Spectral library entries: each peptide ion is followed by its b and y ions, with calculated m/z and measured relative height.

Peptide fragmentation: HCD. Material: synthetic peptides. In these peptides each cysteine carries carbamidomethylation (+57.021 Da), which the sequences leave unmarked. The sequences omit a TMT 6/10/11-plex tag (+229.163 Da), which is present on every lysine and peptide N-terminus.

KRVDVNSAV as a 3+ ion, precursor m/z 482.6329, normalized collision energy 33
- 118.086 (320) [y1]
- 189.123 (150) [y2]
- 276.155 (20) [y3]
- 372.268 (10) [b2^2+]
- 479.316 (260) [b4^2+]
- 528.850 (50) [b5^2+]
- 585.872 (420) [b6^2+]
- 629.388 (999) [b7^2+]
- 664.906 (629) [b8^2+]

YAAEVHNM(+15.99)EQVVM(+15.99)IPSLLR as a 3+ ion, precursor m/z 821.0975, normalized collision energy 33
- 175.119 (307) [y1]
- 288.203 (77) [y2]
- 393.234 (77) [b1]
- 450.742 (615) [b6^2+]
- 507.764 (922) [b7^2+]
- 535.308 (154) [b3]
- 581.282 (307) [b8^2+]
- 585.372 (999) [y5]
- 645.803 (461) [b9^2+]
- 664.350 (922) [b4]
- 698.456 (307) [y6]
- 709.832 (999) [b10^2+]
- 759.366 (692) [b11^2+]
- 763.419 (922) [b5]
- 808.901 (307) [b12^2+]
- 845.491 (384) [y7]
- 849.937 (154) [y14^2+]
- 882.418 (230) [b13^2+]
- 900.478 (307) [b6]
- 938.960 (77) [b14^2+]
- 944.560 (461) [y8]
- 1014.521 (77) [b7]
- 1043.628 (307) [y9]
- 1171.687 (154) [y10]
- 1300.729 (154) [y11]

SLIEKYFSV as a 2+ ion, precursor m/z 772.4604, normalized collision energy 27
- 205.118 (20) [y2]
- 317.202 (170) [b1]
- 430.286 (200) [b2]
- 515.339 (230) [b5^2+]
- 543.370 (180) [b3]
- 596.871 (480) [b6^2+]
- 670.405 (999) [b7^2+]
- 672.413 (180) [b4]
- 713.921 (679) [b8^2+]
- 872.508 (150) [y5]
- 1001.551 (160) [y6]
- 1114.635 (90) [y7]
- 1227.719 (60) [y8]

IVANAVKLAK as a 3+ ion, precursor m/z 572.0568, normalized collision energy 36
- 343.254 (589) [b1]
- 376.276 (330) [y1]
- 442.323 (310) [b2]
- 447.313 (370) [y2]
- 459.331 (300) [y4^2+]
- 508.865 (170) [y5^2+]
- 513.360 (170) [b3]
- 544.384 (200) [y6^2+]
- 560.397 (370) [y3]
- 577.887 (619) [b7^2+]
- 601.405 (270) [y7^2+]
- 627.403 (250) [b4]
- 634.429 (250) [b8^2+]
- 636.924 (529) [y8^2+]
- 669.947 (210) [b9^2+]
- 686.458 (999) [y9^2+]
- 698.440 (240) [b5]
- 797.508 (150) [b6]
- 917.655 (110) [y4]
- 1201.803 (30) [y7]

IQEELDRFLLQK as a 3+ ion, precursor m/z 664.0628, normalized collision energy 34
- 343.254 (250) [b1]
- 376.276 (375) [y1]
- 471.313 (125) [b2]
- 504.334 (500) [y2]
- 517.340 (999) [y6^2+]
- 557.309 (375) [b7^2+]
- 600.355 (250) [b3]
- 617.418 (500) [y3]
- 631.395 (375) [y8^2+]
- 695.916 (250) [y9^2+]
- 729.398 (375) [b4]
- 730.502 (250) [y4]
- 760.438 (125) [y10^2+]
- 807.956 (125) [b11^2+]
- 824.467 (500) [y11^2+]
- 842.482 (125) [b5]
- 877.571 (375) [y5]
- 957.509 (500) [b6]